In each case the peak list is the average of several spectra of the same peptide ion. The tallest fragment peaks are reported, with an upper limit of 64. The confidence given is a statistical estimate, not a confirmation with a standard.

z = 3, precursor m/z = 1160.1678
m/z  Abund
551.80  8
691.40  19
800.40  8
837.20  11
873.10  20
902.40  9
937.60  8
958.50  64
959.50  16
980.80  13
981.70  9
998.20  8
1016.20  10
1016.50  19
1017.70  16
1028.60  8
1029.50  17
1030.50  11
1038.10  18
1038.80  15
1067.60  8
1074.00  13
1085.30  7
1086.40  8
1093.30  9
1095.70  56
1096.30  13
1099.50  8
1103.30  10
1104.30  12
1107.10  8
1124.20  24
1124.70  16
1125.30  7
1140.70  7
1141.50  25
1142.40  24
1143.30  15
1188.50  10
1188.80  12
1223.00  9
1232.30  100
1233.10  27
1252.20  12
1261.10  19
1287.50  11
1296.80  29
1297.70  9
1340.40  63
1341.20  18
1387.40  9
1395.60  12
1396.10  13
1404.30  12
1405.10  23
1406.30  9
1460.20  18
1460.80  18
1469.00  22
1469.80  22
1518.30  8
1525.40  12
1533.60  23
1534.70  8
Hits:
- LADLEEESESWDNSEAEEEEKAPATAEGAEGR 0.90
Molecular formula: C142H216N38O64 | Calculated monoisotopic mass: 3477.4816 Da | Intensity explained: 49% | Bond coverage: 12 of 31 | From protein: Folliculin (Flcn, Q76JQ2) | Location: 289-320 | Protein's organism: Rattus norvegicus | Order not shown by the fragments: L1-L4, N13-S14, A16-K21, P23-R32
Ion assignments: b7 800.40 | y17^2 873.10 | y18^2 937.60 | y10 958.50 | y10+i 959.50 | b9 1016.50 | y11 1029.50 | y11+i 1030.50 | y20^2 1038.10 | b10-H2O 1085.30 | y21^2 1095.70 | y12-NH3 1140.70 | y22^2 1188.80 | y23^2 1232.30 | b22-H2O^2 1252.20 | b22^2 1261.10 | y24^2 1296.80 | y25^2 1340.40 | b25^2 or y26-H2O^2 1395.60 | y27^2 1469.00 | y28^2 1533.60

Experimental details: The sample derives from Rattus norvegicus. The experiment used CID for fragmentation. Fragments were measured at unit resolution, so match them within 0.5 m/z.